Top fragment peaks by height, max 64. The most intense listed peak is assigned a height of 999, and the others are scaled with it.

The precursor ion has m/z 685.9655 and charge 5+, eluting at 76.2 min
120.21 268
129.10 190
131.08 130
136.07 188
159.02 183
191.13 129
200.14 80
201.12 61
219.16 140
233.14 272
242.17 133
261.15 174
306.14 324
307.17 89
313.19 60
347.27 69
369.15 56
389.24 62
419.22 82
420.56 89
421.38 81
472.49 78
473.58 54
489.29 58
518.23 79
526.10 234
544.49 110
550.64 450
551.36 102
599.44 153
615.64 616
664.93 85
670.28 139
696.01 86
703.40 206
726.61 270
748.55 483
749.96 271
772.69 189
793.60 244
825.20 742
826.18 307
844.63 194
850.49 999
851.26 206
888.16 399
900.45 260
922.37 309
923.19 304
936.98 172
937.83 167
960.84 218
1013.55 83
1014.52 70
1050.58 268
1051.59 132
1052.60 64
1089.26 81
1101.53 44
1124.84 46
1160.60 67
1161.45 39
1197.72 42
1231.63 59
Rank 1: SAFLQAFLGNSLGEARDPPEKFPLHTINTVR (prob. 99%)
Modified residues: none
Calculated monoisotopic mass: 3424.7892 Da
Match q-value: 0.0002
Order not fixed by the main ion series: S1-A2, Q5-A6, L8-L12, G13-K21, P23-H25, T26-I27, N28-R31
Fragment ions:
y23+++ or a8+ 850.49
b23+++ or y14++ 825.20
y24+++ 888.16
b3+ 306.14
y19+++ 726.61
y9+ 1050.58
immonium F 120.21
y9++ 526.10
y16++ or y26+++ 960.84
y6+ 703.40
b2+ 159.02
y25+++ 936.98
y10++ 599.44
y9+ isotope 1051.59
a2+ 131.08
b4+ 419.22
y19++ 1089.26
b12-H2O+ 1231.63
y4+ 489.29
y10+ 1197.72

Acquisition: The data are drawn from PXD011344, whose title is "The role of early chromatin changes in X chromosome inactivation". The sample derives from Mus musculus. Sample details: strain: TX1072 female embryonic stem cell line or derived clone; material: embryonic stem cell nuclear extract; extract: anti-FLAG immunoprecipitation, on-bead digest. The peptides result from digestion with trypsin. Fragmentation was carried out by HCD, with Orbitrap Fusion as the instrument. Fragment m/z values are accurate only to about 0.5.